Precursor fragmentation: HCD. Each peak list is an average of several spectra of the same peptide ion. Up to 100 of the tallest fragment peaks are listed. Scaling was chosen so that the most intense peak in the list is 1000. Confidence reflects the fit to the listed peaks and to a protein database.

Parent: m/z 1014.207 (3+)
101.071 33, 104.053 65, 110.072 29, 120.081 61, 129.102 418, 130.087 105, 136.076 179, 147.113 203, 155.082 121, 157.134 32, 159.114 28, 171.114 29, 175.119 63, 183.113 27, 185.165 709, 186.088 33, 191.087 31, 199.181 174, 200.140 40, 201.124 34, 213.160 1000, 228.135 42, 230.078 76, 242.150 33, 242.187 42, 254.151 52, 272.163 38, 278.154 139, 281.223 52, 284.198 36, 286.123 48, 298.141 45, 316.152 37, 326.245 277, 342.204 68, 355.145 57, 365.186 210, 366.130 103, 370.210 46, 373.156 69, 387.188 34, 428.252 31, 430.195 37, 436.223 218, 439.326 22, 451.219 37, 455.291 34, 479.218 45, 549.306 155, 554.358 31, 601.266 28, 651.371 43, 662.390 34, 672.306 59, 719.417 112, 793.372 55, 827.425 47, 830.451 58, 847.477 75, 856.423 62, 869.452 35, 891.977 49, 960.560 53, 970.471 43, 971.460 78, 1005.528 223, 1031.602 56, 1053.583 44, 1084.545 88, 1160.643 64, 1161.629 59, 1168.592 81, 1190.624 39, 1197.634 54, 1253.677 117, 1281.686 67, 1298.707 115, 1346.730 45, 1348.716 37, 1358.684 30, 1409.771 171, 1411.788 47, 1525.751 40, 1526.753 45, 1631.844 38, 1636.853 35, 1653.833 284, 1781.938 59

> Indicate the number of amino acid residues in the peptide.
28 residues in total.

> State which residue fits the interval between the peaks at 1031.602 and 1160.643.
Subtraction gives 129.041, which matches the residue mass of glutamate (E) (129.043).

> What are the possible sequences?
VLLLDNLSDYIKPGMSVEAIQGIIASMK, carrying a sodium ion in place of a proton (+21.982 Da) at an undetermined site - 0.99

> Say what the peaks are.
147.113 is y1, 278.154 is y2, 365.186 is y3, 436.223 is y4, 549.306 is y5, 662.390 is y6, 719.417 is y7, 847.477 is y8, 960.560 is y9, 1031.602 is y10, 1160.643 is y11, 1346.730 is y13, 1631.844 is y16, 213.160 is b2, 326.245 is b3, 439.326 is b4, 554.358 is b5, 1005.528 is b9, 1168.592 is b10, 1281.686 is b11, 1409.771 is b12, 1781.938 is b16, 1161.629 is b21²⁺, 129.102 is y1-H2O, 130.087 is y1-NH3, 830.451 is y8-NH3, 651.371 is b6-NH3, 185.165 is a2, 1253.677 is a11, 155.082 is internal PG, 171.114 is internal GI, 183.113 is internal LS-H2O, 186.088 is internal QG, 200.140 is internal NL-CO, 201.124 is internal LS, 228.135 is internal NL, 230.078 is internal DN, 242.150 is internal IQ, 242.187 is internal IK, 254.151 is internal IAS-H2O, 272.163 is internal IAS, 284.198 is internal GII, 286.123 is internal PGM, 298.141 is internal SVE-H2O, 316.152 is internal SVE, 342.204 is internal LLD, 370.210 is internal AIQG, 373.156 is internal PGMS, 387.188 is internal SVEA, 430.195 is internal DNLS, 455.291 is internal LLLD, 601.266 is internal PGMSVE, 101.071 is Q immonium, 104.053 is M immonium, 136.076 is Y immonium

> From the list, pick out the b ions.
b2, b3, b4, b5, b9, b10, b11, b12, b16 and b21.

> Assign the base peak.
The peak at m/z 213.160 is assigned to b2, which represents the first 2 residues (VL), charge 1+.

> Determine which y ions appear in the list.
y1, y2, y3, y4, y5, y6, y7, y8, y9, y10, y11, y13 and y16.

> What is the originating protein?
Pole-localizer protein TmaR (tmaR, P0A8M6), residues 42 to 69.